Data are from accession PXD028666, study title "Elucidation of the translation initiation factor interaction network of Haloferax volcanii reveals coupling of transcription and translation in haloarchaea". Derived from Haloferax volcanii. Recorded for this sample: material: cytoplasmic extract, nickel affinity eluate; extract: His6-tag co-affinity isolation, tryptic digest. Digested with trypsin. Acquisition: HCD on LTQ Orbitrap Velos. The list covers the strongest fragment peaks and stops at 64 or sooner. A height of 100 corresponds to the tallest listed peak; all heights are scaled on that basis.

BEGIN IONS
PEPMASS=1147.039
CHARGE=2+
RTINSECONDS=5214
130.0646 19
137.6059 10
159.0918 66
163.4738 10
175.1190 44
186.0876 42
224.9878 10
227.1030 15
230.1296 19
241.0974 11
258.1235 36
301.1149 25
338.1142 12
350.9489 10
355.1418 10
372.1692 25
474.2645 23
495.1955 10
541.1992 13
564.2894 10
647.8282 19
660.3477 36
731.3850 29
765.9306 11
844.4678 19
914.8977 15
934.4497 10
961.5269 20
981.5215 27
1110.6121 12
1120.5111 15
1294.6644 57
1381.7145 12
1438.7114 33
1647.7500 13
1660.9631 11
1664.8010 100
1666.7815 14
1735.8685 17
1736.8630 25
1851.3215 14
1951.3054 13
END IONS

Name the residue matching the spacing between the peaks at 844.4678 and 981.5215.
Observed 137.0537, residue mass 137.0589, matched to histidine (H).

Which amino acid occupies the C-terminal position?
R = arginine.

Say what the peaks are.
y1 +R: 175.1190
y4 +LAD: 474.2645
y5 +W: 660.3477
y6 +A: 731.3850
y7 +L: 844.4678
y8 +H: 981.5215
y11 +PSE: 1294.6644
y11++: 647.8282
y13 +GS: 1438.7114
y15 +PE: 1664.8010
b2 +WA: 258.1235
b3 +N: 372.1692
b3-NH3: 355.1418
b5-NH3: 541.1992
a2: 230.1296
AN internal: 186.0876
PE internal: 227.1030
NAD internal: 301.1149
Imm-W: 159.0918

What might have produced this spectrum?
{"WANADAPEGSPSEHLAWLADR": "99%"}

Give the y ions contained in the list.
y1, y4, y5, y6, y7, y8, y11, y13 and y15.

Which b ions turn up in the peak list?
b2 and b3.

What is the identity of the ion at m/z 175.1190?
That peak, m/z 175.1190, is y1: the last residue (R), charge 1+.

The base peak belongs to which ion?
m/z 1664.8010 is assigned as y15, that is, the last 15 residues (PEGSPSEHLAWLADR), charge 1+.